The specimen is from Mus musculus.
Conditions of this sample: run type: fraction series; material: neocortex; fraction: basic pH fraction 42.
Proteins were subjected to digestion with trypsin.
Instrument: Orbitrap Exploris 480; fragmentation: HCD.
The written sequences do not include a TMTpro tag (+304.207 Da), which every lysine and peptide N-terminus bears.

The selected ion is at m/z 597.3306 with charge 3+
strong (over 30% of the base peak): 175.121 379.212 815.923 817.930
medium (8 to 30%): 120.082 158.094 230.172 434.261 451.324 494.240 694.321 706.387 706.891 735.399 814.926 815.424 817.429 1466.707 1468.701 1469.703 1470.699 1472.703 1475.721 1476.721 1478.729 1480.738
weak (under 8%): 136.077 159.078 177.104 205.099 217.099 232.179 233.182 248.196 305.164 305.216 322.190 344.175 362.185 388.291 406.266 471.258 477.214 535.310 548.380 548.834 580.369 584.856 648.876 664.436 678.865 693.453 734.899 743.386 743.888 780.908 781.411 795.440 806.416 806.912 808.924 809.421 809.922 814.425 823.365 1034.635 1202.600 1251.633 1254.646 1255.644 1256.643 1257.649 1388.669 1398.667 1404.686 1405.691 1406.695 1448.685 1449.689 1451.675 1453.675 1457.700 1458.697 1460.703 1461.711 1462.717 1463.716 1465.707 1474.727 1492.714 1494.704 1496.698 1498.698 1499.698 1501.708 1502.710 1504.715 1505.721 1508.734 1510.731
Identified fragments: 175.12 y(1) +R; 322.19 y(2) +F; 379.21 y(3) +G; 494.24 y(4) +D; 694.32 y(6) +AE; 823.37 y(7) +E; 678.87 y(9)^2+ +TK; 434.26 b(1) +E; 535.31 b(2) +T; 548.83 b(4)^2+ +KE; 648.88 b(6)^2+ +AE; 706.39 b(7)^2+ +D; 734.90 b(8)^2+ +G; 158.09 y(1)-NH3; 305.16 y(2)-NH3; 362.19 y(3)-NH3; 477.21 y(4)-NH3; 406.27 a(1); 120.08 immonium F; 305.22 cleaved tag; 706.89 b(7)^2+ 13C; 735.40 b(8)^2+ 13C
Candidate: ETKEAEDGFR
Assignment confidence: 99%
Elemental formula: C65[13C]14H126N16[15N]4O26
Calculated mass: 1788.9503 Da
Precursor mass error: +11.0 ppm
Intensity explained: 33%
Bond coverage: 8 of 9